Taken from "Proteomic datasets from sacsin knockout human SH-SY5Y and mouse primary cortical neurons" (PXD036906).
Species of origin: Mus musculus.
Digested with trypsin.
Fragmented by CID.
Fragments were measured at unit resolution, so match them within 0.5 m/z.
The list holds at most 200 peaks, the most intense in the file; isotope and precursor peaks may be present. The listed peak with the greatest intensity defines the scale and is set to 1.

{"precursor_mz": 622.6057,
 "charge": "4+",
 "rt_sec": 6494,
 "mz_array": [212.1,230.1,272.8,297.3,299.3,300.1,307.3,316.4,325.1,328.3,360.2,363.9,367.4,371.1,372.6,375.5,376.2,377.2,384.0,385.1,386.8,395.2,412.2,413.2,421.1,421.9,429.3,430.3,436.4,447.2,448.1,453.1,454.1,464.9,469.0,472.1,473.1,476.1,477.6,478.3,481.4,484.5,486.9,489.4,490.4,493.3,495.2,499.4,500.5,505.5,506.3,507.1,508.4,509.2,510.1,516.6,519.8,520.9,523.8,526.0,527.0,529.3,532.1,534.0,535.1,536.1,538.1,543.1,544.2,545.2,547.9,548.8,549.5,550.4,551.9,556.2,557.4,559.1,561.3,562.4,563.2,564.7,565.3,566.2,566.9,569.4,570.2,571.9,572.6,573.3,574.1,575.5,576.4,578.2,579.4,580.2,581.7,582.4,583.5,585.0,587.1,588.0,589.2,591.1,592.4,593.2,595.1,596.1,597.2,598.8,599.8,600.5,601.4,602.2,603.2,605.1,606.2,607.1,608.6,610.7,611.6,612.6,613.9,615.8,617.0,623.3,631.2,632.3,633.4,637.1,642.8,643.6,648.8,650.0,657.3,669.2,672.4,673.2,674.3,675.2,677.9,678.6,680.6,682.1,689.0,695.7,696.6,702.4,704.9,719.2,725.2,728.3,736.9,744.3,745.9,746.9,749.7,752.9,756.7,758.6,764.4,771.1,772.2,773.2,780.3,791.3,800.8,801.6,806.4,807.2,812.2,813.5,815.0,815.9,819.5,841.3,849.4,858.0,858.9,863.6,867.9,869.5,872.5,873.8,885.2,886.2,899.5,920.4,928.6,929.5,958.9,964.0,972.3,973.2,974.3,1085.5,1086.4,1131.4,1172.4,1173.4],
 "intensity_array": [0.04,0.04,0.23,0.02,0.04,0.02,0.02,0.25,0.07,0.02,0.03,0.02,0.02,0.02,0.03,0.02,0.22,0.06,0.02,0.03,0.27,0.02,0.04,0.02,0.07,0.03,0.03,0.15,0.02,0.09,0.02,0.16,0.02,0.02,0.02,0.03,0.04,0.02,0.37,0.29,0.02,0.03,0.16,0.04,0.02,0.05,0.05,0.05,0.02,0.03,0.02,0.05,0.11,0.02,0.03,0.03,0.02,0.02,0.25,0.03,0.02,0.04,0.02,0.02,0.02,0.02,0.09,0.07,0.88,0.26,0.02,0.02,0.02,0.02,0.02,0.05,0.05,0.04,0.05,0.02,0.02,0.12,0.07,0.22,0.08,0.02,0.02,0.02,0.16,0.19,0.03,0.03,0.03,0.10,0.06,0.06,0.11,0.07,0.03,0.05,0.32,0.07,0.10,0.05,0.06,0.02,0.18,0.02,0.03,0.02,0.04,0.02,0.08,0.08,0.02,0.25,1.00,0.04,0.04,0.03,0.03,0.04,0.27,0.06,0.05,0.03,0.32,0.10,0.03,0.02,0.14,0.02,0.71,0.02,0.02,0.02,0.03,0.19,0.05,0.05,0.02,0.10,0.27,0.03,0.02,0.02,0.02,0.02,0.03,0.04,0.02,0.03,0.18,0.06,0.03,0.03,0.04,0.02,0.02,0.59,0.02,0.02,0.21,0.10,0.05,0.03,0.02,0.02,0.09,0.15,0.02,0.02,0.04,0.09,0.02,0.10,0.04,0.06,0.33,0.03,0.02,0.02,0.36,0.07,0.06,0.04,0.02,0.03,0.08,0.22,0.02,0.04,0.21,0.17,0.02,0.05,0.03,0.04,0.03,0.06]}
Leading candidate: [TMT6plex]-ANNSGVSLC[Carbamidomethyl]NLLSALISPAK[TMT6plex]
ID confidence: near certain
Not ruled out: -
Modifications: a TMT 6/10/11-plex tag on the N-terminus, carbamidomethylation on C9 and a TMT 6/10/11-plex tag on K20
Theoretical neutral mass: 2486.3932 Da
Error: +0.2 ppm
Share of listed intensity explained: 31%
Source protein: Dystonin (Dst, Q91ZU6)
Protein positions: 4362-4381
Protein's organism: Mus musculus
Neutral mass: 2486.394 Da
Fragment ions: 544.2 = y3 | 758.6 = y12^2 | 872.5 = b15^2 | 858.9 = y14^2 | 631.2 = y4 | 680.6 = b11^2 | 545.2 = y3 isotope | 272.8 = y3^2 or a1 | 376.2 = y1 | 772.2 = b6 | 972.3 = b8 or b17^2 | 673.2 = b5 | 736.9 = b12^2 | 564.7 = y9^2 | 508.4 = y8^2 | 773.2 = b6 isotope | 632.3 = y4 isotope | 841.3 = b7-H2O | 678.6 = y11^2 | 447.2 = y2 | 815.9 = b14^2 | 377.2 = y1 isotope | 674.3 = b5 isotope | 448.1 = y2 isotope